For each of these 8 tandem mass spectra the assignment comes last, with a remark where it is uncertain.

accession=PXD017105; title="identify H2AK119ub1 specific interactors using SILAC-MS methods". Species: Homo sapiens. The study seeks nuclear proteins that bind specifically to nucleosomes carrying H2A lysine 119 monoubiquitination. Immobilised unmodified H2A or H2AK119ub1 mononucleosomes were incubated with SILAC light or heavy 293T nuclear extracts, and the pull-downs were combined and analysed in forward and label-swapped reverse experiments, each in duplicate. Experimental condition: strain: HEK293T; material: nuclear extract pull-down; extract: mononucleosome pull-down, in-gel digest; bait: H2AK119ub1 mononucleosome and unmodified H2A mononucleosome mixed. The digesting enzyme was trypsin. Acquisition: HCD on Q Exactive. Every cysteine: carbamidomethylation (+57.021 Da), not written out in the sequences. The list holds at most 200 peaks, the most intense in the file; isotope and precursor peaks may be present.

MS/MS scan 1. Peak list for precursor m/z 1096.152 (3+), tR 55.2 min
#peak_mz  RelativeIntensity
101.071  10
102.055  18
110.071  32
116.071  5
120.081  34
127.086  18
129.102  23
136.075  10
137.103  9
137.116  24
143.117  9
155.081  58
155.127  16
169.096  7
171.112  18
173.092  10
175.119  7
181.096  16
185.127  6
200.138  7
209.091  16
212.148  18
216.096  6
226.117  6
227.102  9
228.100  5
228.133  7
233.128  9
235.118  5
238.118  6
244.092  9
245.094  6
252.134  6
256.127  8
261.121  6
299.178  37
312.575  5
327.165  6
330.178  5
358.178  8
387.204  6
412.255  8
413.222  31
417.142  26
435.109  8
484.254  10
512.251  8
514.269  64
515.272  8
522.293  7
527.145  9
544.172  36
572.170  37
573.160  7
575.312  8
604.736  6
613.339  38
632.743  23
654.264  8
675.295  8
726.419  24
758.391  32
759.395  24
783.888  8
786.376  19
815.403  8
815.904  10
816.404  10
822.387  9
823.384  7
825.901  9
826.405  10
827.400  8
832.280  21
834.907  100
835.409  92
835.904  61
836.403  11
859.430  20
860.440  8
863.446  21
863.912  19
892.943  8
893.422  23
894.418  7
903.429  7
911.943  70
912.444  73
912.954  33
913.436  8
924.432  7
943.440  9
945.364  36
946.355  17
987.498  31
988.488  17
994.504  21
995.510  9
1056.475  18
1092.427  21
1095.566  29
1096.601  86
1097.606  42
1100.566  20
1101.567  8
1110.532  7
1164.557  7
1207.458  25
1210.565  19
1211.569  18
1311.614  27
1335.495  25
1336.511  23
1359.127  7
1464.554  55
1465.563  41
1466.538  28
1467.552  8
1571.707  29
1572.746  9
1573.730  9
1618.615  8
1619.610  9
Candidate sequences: {"CCNHPYLFDGAEPGPPYTTDMHLVTNSGK(+8)": "confident, 99%"}
Matched intensity: 58% | Observed mass: 3285.434 Da | Order not shown by the fragments: C1-N3, P5-Y6, P13-G14, P16-Y17, T18-D20, M21-H22
Peak labels: immonium E (102.055); immonium H (110.071); immonium F (120.081); internal-PG-CO (127.086); immonium Y (136.075); y_1-H2O (137.116); internal-PG (155.081); y_1 (155.127); internal-EP-H2O (209.091); y_2 (212.148); internal-TN (216.096); internal-EP (227.102); internal-PY-CO (233.128); internal-HP (235.118); internal-DGA (244.092); internal-PGP (252.134); internal-PY (261.121); y_3 (299.178); y_4 (413.222); b_3 (435.109); internal-PGPPY (512.251); y_5 (514.269); y_5 iso1 (515.272); a_4 (544.172); b_4 (572.170); y_6 (613.339); b_10++ (632.743); internal-PPYTTD (675.295); y_7 (726.419); y_14++ (786.376); y_15-H2O++ (825.901); y_15-NH3++ (826.405); b_6 (832.280); y_15++ (834.907); y_15++ iso1 (835.409); y_15++ iso2 (835.904); y_15++ iso3 (836.403); y_17-NH3++ (903.429); y_17++ (911.943); y_17++ iso1 (912.444); b_7 (945.364); y_9 (994.504); y_9 iso1 (995.510); b_8 (1092.427); b_9 (1207.458); y_12 (1311.614); b_11 (1335.495); b_12 (1464.554); b_12 iso1 (1465.563); b_14 (1618.615); b_14 iso1 (1619.610)

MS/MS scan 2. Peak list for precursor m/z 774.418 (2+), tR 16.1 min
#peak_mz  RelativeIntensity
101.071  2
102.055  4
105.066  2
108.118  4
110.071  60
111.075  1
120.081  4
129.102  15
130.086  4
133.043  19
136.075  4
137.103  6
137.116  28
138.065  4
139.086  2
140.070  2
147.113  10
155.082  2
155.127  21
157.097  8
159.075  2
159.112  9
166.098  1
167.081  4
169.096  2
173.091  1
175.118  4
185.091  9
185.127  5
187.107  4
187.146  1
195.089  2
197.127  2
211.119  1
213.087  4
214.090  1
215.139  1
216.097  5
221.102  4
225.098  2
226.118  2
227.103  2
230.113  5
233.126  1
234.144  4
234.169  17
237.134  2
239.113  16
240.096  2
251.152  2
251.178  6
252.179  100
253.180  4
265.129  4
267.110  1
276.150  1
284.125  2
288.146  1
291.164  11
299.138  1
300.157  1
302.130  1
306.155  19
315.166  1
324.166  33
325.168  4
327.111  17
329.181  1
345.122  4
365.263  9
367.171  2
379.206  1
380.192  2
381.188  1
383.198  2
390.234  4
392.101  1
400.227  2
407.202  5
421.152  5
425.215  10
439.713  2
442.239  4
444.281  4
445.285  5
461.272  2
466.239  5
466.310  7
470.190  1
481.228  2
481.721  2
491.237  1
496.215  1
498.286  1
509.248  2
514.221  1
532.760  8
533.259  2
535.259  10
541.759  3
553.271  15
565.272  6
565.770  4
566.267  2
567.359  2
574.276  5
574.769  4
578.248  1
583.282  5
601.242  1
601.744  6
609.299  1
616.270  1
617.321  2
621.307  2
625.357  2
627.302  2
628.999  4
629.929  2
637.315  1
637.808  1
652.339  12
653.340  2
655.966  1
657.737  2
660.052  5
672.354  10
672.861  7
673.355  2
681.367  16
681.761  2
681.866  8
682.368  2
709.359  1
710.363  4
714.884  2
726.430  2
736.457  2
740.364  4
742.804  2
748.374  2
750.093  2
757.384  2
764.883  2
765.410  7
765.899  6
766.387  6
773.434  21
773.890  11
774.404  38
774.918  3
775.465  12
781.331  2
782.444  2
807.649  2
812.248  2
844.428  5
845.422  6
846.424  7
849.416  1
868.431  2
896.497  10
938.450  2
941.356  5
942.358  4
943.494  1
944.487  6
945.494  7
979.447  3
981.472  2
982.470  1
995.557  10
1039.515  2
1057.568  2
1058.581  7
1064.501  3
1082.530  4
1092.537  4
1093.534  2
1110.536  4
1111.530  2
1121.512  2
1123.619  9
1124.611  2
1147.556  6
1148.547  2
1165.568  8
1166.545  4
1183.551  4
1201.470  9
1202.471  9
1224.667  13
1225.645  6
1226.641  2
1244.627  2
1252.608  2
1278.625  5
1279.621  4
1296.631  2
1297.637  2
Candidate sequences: {"SVHTQVNTNTTLPK(+8)": "confident, 99%"}
Matched intensity: 52% | Observed mass: 1546.821 Da | Order not shown by the fragments: S1-V2, T8-N9
Peak labels: immonium Q (101.071); immonium H (110.071); immonium H iso1 (111.075); y_1-H2O (137.116); y_1 (155.127); a_2 (159.112); b_2-H2O (169.096); b_2 (187.107); internal-TL-H2O (197.127); internal-HT-CO (211.119); internal-TL (215.139); internal-NT (216.097); internal-HT-H2O (221.102); internal-TQ (230.113); y_2-H2O (234.169); internal-VH (237.134); internal-HT (239.113); y_2 (252.179); y_2 iso1 (253.180); b_3-H2O (306.155); internal-VNT (315.166); b_3 (324.166); b_3 iso1 (325.168); internal-TQV (329.181); y_3 (365.263); internal-HTQ (367.171); b_4-H2O (407.202); b_4 (425.215); internal-VHTQ (466.239); y_4 (466.310); b_9++ (491.237); y_9++ (498.286); b_10-H2O++ (532.760); b_10-H2O++ iso1 (533.259); b_5-H2O (535.259); b_10++ (541.759); b_5 (553.271); y_5 (567.359); b_11-H2O++ (583.282); b_6 (652.339); b_6 iso1 (653.340); y_12-H2O++ (672.354); y_12-H2O++ iso1 (672.861); y_12++ (681.367); y_12++ iso1 (681.866); y_12++ iso2 (682.368); b_7-H2O (748.374); precursor-H2O++ (765.410); precursor-NH3++ (765.899); b_7 (766.387); y_7 (782.444); b_8-H2O (849.416); y_8 (896.497); b_9 (981.472); b_9 iso1 (982.470); y_9 (995.557); b_10-H2O (1064.501); b_10 (1082.530); y_10 (1123.619); b_11-H2O (1165.568); b_11-NH3 (1166.545); y_11 (1224.667); b_12-H2O (1278.625); b_12-H2O iso1 (1279.621)

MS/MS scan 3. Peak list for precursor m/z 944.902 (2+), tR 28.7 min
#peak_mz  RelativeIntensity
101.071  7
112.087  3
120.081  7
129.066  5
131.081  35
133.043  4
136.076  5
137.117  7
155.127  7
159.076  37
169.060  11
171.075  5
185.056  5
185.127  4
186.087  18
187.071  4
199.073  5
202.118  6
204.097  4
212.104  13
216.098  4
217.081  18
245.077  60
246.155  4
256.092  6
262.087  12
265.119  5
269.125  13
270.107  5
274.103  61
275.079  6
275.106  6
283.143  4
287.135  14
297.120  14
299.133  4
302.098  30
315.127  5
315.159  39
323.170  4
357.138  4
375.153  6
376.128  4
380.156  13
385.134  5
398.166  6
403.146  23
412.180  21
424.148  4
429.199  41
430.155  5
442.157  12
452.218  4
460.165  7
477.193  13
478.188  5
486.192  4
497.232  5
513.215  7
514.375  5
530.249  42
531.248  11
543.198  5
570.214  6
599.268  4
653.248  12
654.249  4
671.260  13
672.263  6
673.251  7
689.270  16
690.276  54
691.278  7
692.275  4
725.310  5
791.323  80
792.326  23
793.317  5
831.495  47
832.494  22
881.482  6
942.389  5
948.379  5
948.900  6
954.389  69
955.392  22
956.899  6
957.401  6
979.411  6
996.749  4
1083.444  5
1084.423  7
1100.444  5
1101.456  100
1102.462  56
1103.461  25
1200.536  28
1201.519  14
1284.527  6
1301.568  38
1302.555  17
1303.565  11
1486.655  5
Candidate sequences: {"SADEGQTVFYTCTNCK(+8)": "confident, 99%"}
Matched intensity: 77% | Observed mass: 1887.789 Da | Order not shown by the fragments: S1-A2
Peak labels: immonium Q (101.071); immonium F (120.081); a_2 (131.081); immonium C(cam) (133.043); immonium Y (136.076); y_1-H2O (137.117); y_1 (155.127); b_2 (159.076); internal-GQ (186.087); internal-AD (187.071); internal-TN (216.098); internal-DE-CO (217.081); internal-DE (245.077); b_3-H2O (256.092); internal-TC (262.087); internal-YT (265.119); internal-GQT-H2O (269.125); b_3 (274.103); internal-NC (275.079); b_3 iso1 (275.106); internal-GQT (287.135); internal-EGQ-H2O (297.120); internal-DEG (302.098); internal-EGQ (315.127); y_2 (315.159); a_4 (375.153); internal-CTN (376.128); b_4-H2O (385.134); b_4 (403.146); y_3-NH3 (412.180); y_3 (429.199); internal-DEGQ (430.155); b_5-H2O (442.157); b_5 (460.165); y_4-NH3 (513.215); y_4 (530.249); y_4 iso1 (531.248); b_6-H2O (570.214); b_7-H2O (671.260); b_7-H2O iso1 (672.263); y_5-NH3 (673.251); b_7 (689.270); y_5 (690.276); y_5 iso1 (691.278); y_5 iso2 (692.275); y_6 (791.323); y_6 iso1 (792.326); y_7 (954.389); y_7 iso1 (955.392); y_8-H2O (1083.444); y_8-NH3 (1084.423); y_8 (1101.456); y_8 iso1 (1102.462); y_8 iso2 (1103.461); y_9 (1200.536); y_10 (1301.568); y_12 (1486.655)

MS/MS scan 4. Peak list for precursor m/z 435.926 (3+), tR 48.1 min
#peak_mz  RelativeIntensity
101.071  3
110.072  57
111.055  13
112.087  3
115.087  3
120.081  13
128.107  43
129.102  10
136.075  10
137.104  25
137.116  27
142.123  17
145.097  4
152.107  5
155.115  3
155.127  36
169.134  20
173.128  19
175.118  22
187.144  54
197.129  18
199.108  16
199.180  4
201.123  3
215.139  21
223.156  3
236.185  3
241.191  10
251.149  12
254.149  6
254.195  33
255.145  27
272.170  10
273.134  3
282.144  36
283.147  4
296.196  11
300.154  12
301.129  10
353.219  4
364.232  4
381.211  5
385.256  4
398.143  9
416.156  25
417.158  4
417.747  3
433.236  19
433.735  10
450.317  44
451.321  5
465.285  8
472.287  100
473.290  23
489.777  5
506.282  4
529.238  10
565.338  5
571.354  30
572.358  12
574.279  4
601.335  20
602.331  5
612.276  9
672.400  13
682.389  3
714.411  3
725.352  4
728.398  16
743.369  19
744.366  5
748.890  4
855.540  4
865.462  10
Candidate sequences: {"LTLLHYDPVVK(+8)": "confident, 99%"}
Matched intensity: 39% | Observed mass: 1304.756 Da | Order not shown by the fragments: L1-T2, P8-V9
Peak labels: immonium H (110.072); immonium Y (136.075); y_1-H2O (137.116); y_1 (155.127); a_2 (187.144); b_2-H2O (197.129); b_2 (215.139); y_2-H2O (236.185); y_2 (254.195); internal-PVV (296.196); internal-LLH (364.232); internal-HYD (416.156); internal-HYD iso1 (417.158); y_7++ (433.236); y_7++ iso1 (433.735); y_4 (450.317); y_4 iso1 (451.321); y_8++ (489.777); internal-LHYD (529.238); y_5 (565.338); y_6 (728.398); y_7 (865.462)

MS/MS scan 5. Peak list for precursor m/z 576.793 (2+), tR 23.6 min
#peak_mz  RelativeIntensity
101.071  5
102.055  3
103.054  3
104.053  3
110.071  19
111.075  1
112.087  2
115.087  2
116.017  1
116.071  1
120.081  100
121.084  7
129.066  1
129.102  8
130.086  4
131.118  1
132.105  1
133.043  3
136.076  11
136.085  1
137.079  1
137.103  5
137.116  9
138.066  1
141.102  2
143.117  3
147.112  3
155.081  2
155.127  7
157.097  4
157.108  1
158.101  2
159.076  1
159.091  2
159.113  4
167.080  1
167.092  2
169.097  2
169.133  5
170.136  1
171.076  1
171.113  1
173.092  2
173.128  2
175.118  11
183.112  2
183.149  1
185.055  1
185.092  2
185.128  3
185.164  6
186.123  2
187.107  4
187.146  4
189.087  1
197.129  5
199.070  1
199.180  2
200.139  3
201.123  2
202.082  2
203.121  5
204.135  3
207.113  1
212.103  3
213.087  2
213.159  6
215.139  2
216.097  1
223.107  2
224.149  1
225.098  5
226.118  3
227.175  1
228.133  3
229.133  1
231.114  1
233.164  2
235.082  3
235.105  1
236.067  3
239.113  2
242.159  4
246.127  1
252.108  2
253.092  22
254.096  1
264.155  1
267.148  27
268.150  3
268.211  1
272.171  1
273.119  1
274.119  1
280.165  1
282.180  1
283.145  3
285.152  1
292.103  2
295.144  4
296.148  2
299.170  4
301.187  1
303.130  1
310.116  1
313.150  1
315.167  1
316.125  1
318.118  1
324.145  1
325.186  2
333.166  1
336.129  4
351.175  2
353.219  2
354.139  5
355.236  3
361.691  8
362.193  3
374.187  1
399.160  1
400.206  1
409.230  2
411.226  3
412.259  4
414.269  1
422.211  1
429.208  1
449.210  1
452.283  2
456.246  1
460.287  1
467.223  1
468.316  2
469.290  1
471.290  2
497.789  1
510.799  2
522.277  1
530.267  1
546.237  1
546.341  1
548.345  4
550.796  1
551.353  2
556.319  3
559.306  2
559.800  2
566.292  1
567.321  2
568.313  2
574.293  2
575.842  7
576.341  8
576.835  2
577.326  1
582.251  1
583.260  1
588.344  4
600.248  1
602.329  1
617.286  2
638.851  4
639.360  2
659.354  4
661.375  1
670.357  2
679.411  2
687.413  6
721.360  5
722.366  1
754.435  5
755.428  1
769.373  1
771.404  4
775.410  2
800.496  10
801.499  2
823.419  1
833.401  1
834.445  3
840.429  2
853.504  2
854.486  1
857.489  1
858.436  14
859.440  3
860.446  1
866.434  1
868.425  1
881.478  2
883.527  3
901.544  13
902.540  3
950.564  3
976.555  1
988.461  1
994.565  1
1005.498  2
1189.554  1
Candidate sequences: {"FFSTNSNLSK(+8)": "fairly confident, 95%"}
Matched intensity: 32% | Observed mass: 1151.571 Da | Order not shown by the fragments: none
Peak labels: immonium F (120.081); immonium F iso1 (121.084); y_1-H2O (137.116); y_1 (155.127); y_2-H2O (224.149); y_2 (242.159); a_2 (267.148); a_2 iso1 (268.150); b_2 (295.144); b_2 iso1 (296.148); internal-STN (303.130); internal-SNL (315.167); internal-NSN (316.125); y_3 (355.236); internal-NSNL (429.208); y_4 (469.290); y_5 (556.319); y_6 (670.357); y_7 (771.404); y_8-H2O (840.429); y_8 (858.436); y_8 iso1 (859.440); y_8 iso2 (860.446); y_9-NH3 (988.461); y_9 (1005.498)

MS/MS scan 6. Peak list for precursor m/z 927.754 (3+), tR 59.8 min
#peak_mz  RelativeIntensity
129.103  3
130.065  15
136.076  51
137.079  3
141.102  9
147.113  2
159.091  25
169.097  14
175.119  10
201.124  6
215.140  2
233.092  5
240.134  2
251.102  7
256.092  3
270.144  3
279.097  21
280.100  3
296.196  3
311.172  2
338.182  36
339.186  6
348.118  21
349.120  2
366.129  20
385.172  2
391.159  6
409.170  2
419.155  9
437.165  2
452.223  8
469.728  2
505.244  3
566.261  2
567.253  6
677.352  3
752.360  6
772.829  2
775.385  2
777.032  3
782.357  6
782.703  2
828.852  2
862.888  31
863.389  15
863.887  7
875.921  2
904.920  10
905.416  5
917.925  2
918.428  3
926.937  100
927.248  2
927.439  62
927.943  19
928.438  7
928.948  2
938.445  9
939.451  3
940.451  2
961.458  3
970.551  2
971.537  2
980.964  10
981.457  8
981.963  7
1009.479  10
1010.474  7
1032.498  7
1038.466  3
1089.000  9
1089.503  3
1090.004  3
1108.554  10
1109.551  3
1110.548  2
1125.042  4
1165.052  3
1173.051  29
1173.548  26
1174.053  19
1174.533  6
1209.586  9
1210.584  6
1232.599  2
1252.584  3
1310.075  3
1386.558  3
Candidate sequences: {"YDSAPATDGSGTALGWT(ph)VAWKNNYR": "tentative, 45%", "YDSAPATDGS(ph)GTALGWTVAWKNNYR": "doubtful, 5%"}
The peaks do not settle the modification site.
Observed mass: 2780.240 Da
Peak labels, assuming the first: immonium Y (136.076); immonium Y iso1 (137.079); internal-AP-CO (141.102); immonium W (159.091); internal-AP (169.097); y_1 (175.119); internal-APA (240.134); a_2 (251.102); internal-PAT (270.144); b_2 (279.097); b_2 iso1 (280.100); y_2 (338.182); y_2 iso1 (339.186); b_3-H2O (348.118); b_3-H2O iso1 (349.120); b_3 (366.129); internal-PATD (385.172); a_4 (409.170); b_4-H2O (419.155); b_4 (437.165); y_3 (452.223); y_4 (566.261); y_17++ (980.964); y_17++ iso1 (981.457); y_17++ iso2 (981.963); y_18++ (1038.466); y_19++ (1089.000); y_19++ iso1 (1089.503); y_19++ iso2 (1090.004); y_21++ (1173.051); y_21++ iso1 (1173.548); y_21++ iso2 (1174.053)

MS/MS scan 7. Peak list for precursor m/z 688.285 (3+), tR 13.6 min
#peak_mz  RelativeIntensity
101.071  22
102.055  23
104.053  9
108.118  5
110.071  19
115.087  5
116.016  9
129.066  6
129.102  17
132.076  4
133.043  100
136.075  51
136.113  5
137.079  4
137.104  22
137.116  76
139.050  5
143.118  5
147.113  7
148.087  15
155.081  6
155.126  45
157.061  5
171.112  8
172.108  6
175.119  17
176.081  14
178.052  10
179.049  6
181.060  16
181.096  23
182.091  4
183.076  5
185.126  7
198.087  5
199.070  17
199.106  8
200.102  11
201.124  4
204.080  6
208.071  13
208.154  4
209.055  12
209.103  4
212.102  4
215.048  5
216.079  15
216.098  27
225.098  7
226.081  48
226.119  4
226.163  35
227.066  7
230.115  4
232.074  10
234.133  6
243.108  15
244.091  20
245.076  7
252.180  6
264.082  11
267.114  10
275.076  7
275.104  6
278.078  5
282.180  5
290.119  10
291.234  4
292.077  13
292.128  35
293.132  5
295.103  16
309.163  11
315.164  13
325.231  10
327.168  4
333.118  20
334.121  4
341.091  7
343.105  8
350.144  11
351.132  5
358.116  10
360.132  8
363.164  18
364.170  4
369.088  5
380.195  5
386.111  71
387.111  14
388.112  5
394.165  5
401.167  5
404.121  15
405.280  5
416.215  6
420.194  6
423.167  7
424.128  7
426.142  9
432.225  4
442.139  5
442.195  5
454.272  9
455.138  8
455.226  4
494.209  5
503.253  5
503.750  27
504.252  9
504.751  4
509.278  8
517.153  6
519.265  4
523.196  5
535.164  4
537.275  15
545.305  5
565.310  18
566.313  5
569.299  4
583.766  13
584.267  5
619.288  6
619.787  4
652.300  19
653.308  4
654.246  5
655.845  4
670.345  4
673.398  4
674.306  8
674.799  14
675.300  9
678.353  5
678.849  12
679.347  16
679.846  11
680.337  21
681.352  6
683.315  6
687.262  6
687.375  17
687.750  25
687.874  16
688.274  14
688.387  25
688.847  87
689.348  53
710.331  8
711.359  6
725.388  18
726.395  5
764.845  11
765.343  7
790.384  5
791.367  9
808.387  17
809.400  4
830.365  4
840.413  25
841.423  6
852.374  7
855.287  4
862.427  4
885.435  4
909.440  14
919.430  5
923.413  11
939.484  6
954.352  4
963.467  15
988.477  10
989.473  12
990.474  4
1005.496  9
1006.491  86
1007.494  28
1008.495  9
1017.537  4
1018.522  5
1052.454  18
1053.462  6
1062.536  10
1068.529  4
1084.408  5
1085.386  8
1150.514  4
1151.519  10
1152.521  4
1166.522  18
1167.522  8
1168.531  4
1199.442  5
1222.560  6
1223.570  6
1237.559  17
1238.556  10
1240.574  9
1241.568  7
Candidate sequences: {"ENCMYQACPTQDCNK(+8)K(+8)": "confident, 99%"}
Matched intensity: 43% | Observed mass: 2061.833 Da | Order not shown by the fragments: E1-N2
Peak labels: immonium Q (101.071); a_1 (102.055); immonium M (104.053); immonium C(cam) (133.043); immonium Y (136.075); immonium Y iso1 (137.079); y_1-H2O (137.116); y_1 (155.126); a_2 (216.098); b_2-H2O (226.081); b_2-NH3 (227.066); b_2 (244.091); y_2 (291.234); internal-PTQ (327.168); internal-QAC (360.132); internal-YQA (363.164); internal-YQA iso1 (364.170); b_3-H2O (386.111); b_3-H2O iso1 (387.111); b_3-H2O iso2 (388.112); b_3 (404.121); y_3 (405.280); internal-MYQ (423.167); internal-PTQD (442.195); internal-CMY (455.138); y_7++ (455.226); internal-MYQA (494.209); y_8++ (503.750); y_8++ iso1 (504.252); y_8++ iso2 (504.751); b_4-H2O (517.153); internal-YQAC (523.196); b_4 (535.164); y_4 (565.310); y_4 iso1 (566.313); y_9++ (583.766); y_9++ iso1 (584.267); y_10++ (619.288); y_10++ iso1 (619.787); y_11-H2O++ (674.306); y_11-NH3++ (674.799); y_11-NH3++ iso1 (675.300); y_5 (680.337); y_11++ (683.315); y_12++ (764.845); y_12++ iso1 (765.343); y_6-H2O (790.384); y_6-NH3 (791.367); y_6 (808.387); y_13++ (830.365); y_7 (909.440); y_8-H2O (988.477); y_8-NH3 (989.473); y_8-NH3 iso1 (990.474); y_8 (1006.491); y_8 iso1 (1007.494); y_8 iso2 (1008.495); y_9 (1166.522); y_9 iso1 (1167.522); y_9 iso2 (1168.531); y_10 (1237.559); y_10 iso1 (1238.556)

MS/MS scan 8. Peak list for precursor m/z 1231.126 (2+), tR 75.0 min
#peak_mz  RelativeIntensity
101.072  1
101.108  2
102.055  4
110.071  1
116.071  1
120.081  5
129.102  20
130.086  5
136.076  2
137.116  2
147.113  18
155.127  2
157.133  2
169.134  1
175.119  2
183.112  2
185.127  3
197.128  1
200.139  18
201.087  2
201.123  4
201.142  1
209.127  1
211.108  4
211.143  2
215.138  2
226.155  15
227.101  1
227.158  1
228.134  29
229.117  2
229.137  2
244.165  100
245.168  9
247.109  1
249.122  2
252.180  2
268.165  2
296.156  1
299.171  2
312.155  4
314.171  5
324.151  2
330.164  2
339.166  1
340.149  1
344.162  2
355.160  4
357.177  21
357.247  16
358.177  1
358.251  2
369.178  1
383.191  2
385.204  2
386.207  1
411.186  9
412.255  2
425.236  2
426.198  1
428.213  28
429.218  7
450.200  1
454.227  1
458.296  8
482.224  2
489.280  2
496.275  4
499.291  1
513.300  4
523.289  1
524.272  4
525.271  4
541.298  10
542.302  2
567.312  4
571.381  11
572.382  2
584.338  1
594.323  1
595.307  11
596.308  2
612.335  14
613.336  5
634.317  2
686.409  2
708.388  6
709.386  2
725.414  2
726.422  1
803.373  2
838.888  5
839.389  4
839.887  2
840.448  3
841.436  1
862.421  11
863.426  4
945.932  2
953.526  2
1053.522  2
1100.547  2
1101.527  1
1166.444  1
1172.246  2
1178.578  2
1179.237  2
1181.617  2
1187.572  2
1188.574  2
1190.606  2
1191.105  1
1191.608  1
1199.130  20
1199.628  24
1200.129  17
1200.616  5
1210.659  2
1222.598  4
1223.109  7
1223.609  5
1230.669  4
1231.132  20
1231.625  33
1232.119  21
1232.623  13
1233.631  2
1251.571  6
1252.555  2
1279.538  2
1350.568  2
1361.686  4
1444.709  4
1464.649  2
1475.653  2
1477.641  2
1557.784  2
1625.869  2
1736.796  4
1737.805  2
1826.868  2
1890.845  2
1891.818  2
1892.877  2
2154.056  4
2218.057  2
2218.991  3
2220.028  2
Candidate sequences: {"NLEALALDLM(ox)EPEQAVDLTLPK with a sodium ion in place of a proton (+21.982 Da); the site is not settled": "fairly confident, 90%"}
Observed mass: 2460.237 Da
Peak labels: immonium Q (101.072); immonium K (101.108); immonium E (102.055); y_1-H2O (129.102); y_1-NH3 (130.086); y_1 (147.113); internal-AL-CO (157.133); internal-AL (185.127); internal-LT-H2O (197.128); a_2 (200.139); internal-EA (201.087); internal-LD-CO (201.123); a_2 iso1 (201.142); b_2-NH3 (211.108); internal-LP (211.143); internal-LT (215.138); y_2-H2O (226.155); internal-PE (227.101); y_2-H2O iso1 (227.158); b_2 (228.134); internal-LD (229.117); b_2 iso1 (229.137); y_2 (244.165); y_2 iso1 (245.168); internal-QAV (299.171); internal-DLT-H2O (312.155); internal-LEA (314.171); internal-DLT (330.164); b_3-H2O (339.166); b_3-NH3 (340.149); internal-PEQ (355.160); b_3 (357.177); y_3 (357.247); b_3 iso1 (358.177); y_3 iso1 (358.251); internal-EALA (385.204); b_4-NH3 (411.186); internal-PEQA (426.198); b_4 (428.213); b_4 iso1 (429.218); y_4 (458.296); a_5 (513.300); b_5-H2O (523.289); b_5-NH3 (524.272); b_5 (541.298); b_5 iso1 (542.302); y_5 (571.381); y_5 iso1 (572.382); a_6 (584.338); b_6-H2O (594.323); b_6-NH3 (595.307); b_6-NH3 iso1 (596.308); b_6 (612.335); b_6 iso1 (613.336); y_6 (686.409); b_7-NH3 (708.388); b_7-NH3 iso1 (709.386); b_7 (725.414); b_7 iso1 (726.422); b_8 (840.448); b_9 (953.526); b_10 (1100.547); precursor-CH4SO++ (1199.130); precursor-CH4SO++ iso1 (1199.628); precursor-CH4SO++ iso2 (1200.129); y_11 (1210.659); precursor-NH3++ (1222.598); precursor-NH3++ iso1 (1223.109); precursor-NH3++ iso2 (1223.609); precursor++ (1231.132); precursor++ iso1 (1231.625); precursor++ iso2 (1232.119); precursor++ iso3 (1232.623); b_11 (1251.571); y_12 (1361.686); b_17-CH4SO (1826.868); b_17 (1890.845); b_20 (2218.057)